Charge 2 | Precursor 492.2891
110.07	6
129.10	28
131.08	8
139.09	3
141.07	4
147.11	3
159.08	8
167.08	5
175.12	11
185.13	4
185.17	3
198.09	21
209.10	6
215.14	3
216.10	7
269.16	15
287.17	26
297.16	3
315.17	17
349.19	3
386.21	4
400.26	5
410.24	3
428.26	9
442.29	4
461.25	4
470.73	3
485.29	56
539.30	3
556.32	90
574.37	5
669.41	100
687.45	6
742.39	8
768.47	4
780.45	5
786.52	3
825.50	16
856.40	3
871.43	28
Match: GTGVIAGGPVR
Confidence: firm
Monoisotopic mass: 982.5560 Da
Explained intensity: 72%
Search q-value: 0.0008
Precursor neutral mass: 982.564 Da
Cleavage: one end was not made by the enzyme
Order taken from the database: G1-T2, G8-V10
Assigned peaks: a2 131.08; b2-18 141.07; b2 159.08; y1 175.12; int IA 185.13; b3-18 198.09; b3 216.10; a4 287.17; b4-18 297.16; b4 315.17; b5-18 410.24; y4 428.26; y5 485.29; y6-17 539.30; y6 556.32; y7 669.41; y8 768.47; y9 825.50

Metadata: Sample origin: Desulfofundulus sp. TPOSR. Experimental condition: strain: TPOSR (DSM 110707); genome: GCF_011393055.1; material: cells; treatment: lactate (20 mM) as electron donor; time: mid-exponential phase. Protein digestion was performed with trypsin. The instrument was Orbitrap Exploris 480, and the fragmentation method was HCD.